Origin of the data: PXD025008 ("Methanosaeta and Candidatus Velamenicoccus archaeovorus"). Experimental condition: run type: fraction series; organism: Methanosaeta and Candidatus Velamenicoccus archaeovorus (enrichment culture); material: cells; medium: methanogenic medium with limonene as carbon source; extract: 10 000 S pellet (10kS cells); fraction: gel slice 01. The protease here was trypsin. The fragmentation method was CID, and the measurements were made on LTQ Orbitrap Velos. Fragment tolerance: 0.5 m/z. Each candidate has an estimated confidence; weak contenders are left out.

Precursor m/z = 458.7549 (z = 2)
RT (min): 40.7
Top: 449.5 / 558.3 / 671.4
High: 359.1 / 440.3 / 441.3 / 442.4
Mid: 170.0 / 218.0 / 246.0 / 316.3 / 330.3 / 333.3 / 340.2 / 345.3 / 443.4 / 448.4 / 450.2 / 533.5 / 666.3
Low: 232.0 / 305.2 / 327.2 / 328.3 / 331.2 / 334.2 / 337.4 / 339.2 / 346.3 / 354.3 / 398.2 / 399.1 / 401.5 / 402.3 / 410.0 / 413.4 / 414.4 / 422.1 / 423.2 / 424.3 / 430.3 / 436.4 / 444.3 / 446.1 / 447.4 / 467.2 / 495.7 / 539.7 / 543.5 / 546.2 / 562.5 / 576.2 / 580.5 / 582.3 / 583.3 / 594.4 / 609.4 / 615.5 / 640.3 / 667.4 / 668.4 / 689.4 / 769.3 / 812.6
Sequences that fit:
* NMLVNLGR, good, 95%
PTMs: none; Monoisotopic mass: 915.4960 Da; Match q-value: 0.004; Residues the ladder does not order: N1-M2, V4-N5, G7-R8
Identified fragments:
mz,ion
232.0,y2
345.3,y3
558.3,y5
671.4,y6
246.0,b2
359.1,b3
327.2,y3-H2O
440.3,b4-H2O
218.0,a2
449.5,precursor-H2O++